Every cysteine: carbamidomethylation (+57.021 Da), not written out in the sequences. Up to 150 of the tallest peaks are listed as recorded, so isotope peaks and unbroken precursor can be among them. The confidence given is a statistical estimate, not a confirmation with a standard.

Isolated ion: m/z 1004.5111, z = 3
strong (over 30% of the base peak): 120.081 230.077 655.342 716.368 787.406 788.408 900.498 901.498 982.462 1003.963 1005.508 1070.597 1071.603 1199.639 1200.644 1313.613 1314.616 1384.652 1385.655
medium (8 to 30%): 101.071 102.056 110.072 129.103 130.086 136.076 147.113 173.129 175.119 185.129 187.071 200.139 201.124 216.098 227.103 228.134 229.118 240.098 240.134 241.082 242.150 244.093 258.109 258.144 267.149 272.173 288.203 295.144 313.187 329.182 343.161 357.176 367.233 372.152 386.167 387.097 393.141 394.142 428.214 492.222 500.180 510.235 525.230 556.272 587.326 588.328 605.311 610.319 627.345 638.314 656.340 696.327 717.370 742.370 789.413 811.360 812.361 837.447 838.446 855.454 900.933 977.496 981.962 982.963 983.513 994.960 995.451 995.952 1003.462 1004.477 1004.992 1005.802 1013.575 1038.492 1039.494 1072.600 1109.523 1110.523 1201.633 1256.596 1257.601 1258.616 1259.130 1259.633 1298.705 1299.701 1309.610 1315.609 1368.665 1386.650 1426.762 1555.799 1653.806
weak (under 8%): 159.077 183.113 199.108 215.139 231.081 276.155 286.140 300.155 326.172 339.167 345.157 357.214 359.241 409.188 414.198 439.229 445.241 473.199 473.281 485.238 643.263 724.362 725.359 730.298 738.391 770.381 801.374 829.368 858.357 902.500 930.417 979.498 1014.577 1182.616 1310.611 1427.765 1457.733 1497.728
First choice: ALQDQVSIQSADAQEQVEGLLAENNALR isolated at M+1 (prob. 90%)
Calculated monoisotopic mass: 3009.5003 Da
Share of listed intensity explained: 44%
Cleavages seen: 22 of 27
Species: Homo sapiens
Observed mass: 3010.511 Da (M+1 peak)
Ions assigned: 787.406 (y7) | 1070.597 (y10) | 1199.639 (y11) | 900.498 (y8) | 716.368 (y6) | 788.408 (y7 isotope) | 655.342 (b6) | 1200.644 (y11 isotope) | 901.498 (y8 isotope) | 1071.603 (y10 isotope) | 837.447 (b8-18) | 175.119 (y1) | 587.326 (y5) | 1298.705 (y12) | 556.272 (b5) | 101.071 (imm Q) | 258.109 (internal ADA) | 717.370 (y6 isotope) | 372.152 (internal QDQ) | 656.340 (b6 isotope) | 1013.575 (y9) | 742.370 (b7) | 313.187 (b3) | 386.167 (internal QEQ) | 357.176 (internal LQD) | 1299.701 (y12 isotope) | 428.214 (b4) | 855.454 (b8) | 1426.762 (y13) | 288.203 (y2) | 1555.799 (y14) | 627.345 (a6) | 638.314 (b6-17) | 185.129 (b2) | 588.328 (y5 isotope) | 1072.600 (y10 2nd isotope) | 983.513 (b9) | 102.056 (imm E) | 789.413 (y7 2nd isotope) | 329.182 (internal SIQ) | 838.446 (b8-18 isotope) | 343.161 (internal DQV) | 1427.765 (y13 isotope) | 414.198 (internal QVEG) | 1014.577 (y9 isotope) | 359.241 (y3) | 724.362 (b7-18) | 770.381 (y7-17) | 902.500 (y8 2nd isotope) | 286.140 (internal VEG) | 1182.616 (y11-17) | 725.359 (b7-18 isotope) | 473.281 (y4) | 485.238 (internal LQDQ) | 300.155 (internal EGL)

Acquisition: Sample species: Homo sapiens. Sample conditions: material: bladder tissue; method: LC-MS/MS, Q Exactive HF. The digesting enzyme was trypsin. MS2 fragmentation method: HCD.